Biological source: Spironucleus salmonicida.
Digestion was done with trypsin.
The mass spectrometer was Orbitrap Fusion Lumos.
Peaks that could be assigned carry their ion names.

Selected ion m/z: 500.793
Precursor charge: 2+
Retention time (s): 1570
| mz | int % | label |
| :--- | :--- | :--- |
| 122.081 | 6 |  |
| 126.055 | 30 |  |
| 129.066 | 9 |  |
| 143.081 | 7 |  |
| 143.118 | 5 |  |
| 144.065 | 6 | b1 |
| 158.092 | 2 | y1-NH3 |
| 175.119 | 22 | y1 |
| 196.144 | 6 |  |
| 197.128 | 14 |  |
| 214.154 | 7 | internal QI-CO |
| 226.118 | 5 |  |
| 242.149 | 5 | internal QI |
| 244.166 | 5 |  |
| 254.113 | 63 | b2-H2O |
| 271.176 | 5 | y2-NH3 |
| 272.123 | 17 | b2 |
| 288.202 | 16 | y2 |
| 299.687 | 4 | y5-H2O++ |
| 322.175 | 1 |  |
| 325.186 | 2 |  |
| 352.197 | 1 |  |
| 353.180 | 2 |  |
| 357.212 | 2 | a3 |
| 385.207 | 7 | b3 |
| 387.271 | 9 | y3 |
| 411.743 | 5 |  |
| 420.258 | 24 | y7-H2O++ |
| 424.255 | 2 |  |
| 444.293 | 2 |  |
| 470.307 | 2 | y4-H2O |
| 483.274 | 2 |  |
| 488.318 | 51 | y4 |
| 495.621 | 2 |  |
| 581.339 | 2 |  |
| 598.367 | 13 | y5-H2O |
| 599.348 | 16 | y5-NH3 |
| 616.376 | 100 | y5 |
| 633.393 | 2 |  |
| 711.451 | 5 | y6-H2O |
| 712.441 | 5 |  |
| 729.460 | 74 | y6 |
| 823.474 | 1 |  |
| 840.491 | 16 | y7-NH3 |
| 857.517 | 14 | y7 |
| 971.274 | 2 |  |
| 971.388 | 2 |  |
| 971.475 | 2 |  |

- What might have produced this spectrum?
  [+42.0106]-TQIQTVIR
Est. probability: 0.99

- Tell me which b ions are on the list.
  b1, b2 and b3.

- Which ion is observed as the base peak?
  What appears at m/z 616.376 is y5, namely the last 5 residues (QTVIR), charge 1+.

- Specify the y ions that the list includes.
  y1, y2, y3, y4, y5, y6 and y7.